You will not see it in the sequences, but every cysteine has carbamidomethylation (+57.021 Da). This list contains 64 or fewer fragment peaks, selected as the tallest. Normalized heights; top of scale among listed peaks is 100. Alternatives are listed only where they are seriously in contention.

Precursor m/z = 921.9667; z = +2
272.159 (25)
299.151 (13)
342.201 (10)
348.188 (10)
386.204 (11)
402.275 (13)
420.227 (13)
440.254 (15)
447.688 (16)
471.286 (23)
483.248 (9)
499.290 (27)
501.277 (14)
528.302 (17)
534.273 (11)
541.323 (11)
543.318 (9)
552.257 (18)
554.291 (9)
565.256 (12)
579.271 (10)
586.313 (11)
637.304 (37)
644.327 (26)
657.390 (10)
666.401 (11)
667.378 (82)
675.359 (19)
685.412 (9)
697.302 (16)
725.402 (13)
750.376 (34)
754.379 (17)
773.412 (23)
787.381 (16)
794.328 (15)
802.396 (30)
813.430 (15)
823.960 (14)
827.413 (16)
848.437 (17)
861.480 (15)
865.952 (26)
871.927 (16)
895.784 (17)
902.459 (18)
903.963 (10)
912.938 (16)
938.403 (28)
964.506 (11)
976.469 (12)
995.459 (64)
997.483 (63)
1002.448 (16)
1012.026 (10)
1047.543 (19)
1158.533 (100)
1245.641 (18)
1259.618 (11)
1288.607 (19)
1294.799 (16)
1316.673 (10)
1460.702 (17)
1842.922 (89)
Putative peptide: IASLNSVYGGMLSAMSNK (probable)
Mods: none; Molecular formula: C78H131N21O26S2; Bond coverage: 8 of 17; Observed mass: 1841.919 Da; Cleavage: one end was not made by the enzyme; Residues the ladder does not order: I1-S3, L4-N5, G9-M11, S13-M15, S16-K18
Peaks accounted for: [(272.159, "b3"), (348.188, "y3"), (386.204, "internal ASLN"), (499.290, "b5"), (586.313, "b6"), (637.304, "y6"), (667.378, "b7-H2O"), (750.376, "y7"), (848.437, "b8"), (912.938, "precursor-H2O^2"), (995.459, "y10"), (1158.533, "y11")]

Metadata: The biological material was derived from Flavobacterium johnsoniae. Digestion protease: trypsin. Instrument: timsTOF Pro.